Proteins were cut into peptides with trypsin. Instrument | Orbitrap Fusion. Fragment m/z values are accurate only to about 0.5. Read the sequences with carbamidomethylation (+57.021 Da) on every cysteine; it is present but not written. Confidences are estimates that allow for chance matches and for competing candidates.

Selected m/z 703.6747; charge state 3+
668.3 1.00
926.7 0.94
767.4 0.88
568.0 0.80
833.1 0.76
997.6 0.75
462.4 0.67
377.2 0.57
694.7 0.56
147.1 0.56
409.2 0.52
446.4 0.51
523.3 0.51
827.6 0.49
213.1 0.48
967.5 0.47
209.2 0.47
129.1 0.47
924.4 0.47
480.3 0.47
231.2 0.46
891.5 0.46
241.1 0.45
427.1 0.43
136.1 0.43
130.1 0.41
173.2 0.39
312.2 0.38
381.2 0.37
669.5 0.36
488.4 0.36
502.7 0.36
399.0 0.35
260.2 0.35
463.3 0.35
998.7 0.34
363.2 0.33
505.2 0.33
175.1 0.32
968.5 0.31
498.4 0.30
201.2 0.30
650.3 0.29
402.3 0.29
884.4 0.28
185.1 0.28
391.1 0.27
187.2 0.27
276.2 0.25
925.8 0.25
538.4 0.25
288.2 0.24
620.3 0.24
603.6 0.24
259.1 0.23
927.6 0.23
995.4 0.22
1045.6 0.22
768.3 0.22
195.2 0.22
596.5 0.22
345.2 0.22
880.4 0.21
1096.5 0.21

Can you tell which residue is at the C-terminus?
It is lysine (K).

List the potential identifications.
EEADVRNQAESLVYQTEK, near certain

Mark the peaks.
129.1	y1-H2O
136.1	immonium Y
147.1	y1
231.2	a2
241.1	b2-H2O
259.1	b2
276.2	y2
312.2	b3-H2O
377.2	y3
427.1	b4-H2O
505.2	y4
650.3	y5-H2O
668.3	y5
669.5	y5 iso1
767.4	y6
768.3	y6 iso1
833.1	y14++
880.4	y7
924.4	b8-H2O
925.8	y16++
967.5	y8
968.5	y8 iso1
995.4	b9-H2O
1096.5	y9

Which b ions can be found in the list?
b2.

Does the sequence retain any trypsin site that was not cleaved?
After R6; 1 in total.

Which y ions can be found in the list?
y1, y2, y3, y4, y5, y6, y7, y8, y9, y14 and y16.